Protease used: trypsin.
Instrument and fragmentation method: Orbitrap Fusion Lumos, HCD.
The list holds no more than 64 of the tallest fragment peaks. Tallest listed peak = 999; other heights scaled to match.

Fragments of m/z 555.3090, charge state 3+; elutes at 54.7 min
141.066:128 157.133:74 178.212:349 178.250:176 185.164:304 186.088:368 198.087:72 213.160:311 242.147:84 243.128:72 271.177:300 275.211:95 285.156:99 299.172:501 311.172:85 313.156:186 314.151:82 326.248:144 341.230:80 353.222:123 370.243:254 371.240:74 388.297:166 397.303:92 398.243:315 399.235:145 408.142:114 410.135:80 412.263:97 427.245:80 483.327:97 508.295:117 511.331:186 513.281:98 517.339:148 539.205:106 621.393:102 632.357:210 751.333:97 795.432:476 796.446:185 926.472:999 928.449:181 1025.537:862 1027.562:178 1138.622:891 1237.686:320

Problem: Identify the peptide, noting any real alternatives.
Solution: GAGGALVLVMYDELKK
Est. probability: 0.99

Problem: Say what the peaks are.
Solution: internal LV-CO = 185.16; b3 = 186.09; internal LV = 213.16; y2 = 275.21; internal GGAL = 299.17; b5 = 314.15; internal LVL = 326.25; y3 = 388.30; internal YDE = 408.14; b7-H2O = 508.30; y8 2+ = 513.28; y4 = 517.34; y5 = 632.36; y6 = 795.43; y7 = 926.47; y8 = 1025.54; y9 = 1138.62; y10 = 1237.69

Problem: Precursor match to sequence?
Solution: Calculated m/z 555.3078 implies an error of +2.2 ppm.